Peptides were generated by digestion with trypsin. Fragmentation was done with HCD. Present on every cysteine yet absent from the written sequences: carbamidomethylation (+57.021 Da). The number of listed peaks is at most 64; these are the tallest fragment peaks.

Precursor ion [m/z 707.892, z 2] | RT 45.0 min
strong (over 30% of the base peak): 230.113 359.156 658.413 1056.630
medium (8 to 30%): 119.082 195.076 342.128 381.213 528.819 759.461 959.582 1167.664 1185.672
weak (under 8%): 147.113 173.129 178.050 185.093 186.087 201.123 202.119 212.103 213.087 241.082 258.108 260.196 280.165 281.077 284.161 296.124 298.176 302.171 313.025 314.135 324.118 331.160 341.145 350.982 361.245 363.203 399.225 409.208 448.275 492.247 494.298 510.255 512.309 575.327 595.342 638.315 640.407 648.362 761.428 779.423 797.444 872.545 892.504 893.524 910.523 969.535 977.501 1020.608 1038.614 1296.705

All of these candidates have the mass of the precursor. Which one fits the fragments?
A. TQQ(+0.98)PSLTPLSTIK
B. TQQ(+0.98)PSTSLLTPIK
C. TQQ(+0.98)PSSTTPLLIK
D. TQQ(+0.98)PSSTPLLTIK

A

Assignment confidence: very high
Peaks accounted for: y1 147.113 | y2 260.196 | y3 361.245 | y4 448.275 | y6 658.413 | y7 759.461 | y8 872.545 | y9 959.582 | y10 1056.630 | y10²⁺ 528.819 | y11 1185.672 | b2 230.113 | b3 359.156 | y6-H2O 640.407 | y10-H2O 1038.614 | y11-H2O 1167.664 | y12-NH3 1296.705 | y12-H2O²⁺ 648.362 | b2-H2O 212.103 | b2-NH3 213.087 | b3-H2O 341.145 | b3-NH3 342.128 | b6-H2O 638.315 | a2 202.119 | a3 331.160 | int SL-CO 173.129 | int PS 185.093 | int SL 201.123 | int QQ(+0.98) 258.108 | int PSL-H2O 280.165 | int SLT-H2O 284.161 | int Q(+0.98)PS-H2O 296.124 | int PSL 298.176 | int SLT 302.171 | int Q(+0.98)PS 314.135 | int PSLT 399.225 | int PLSTI 512.309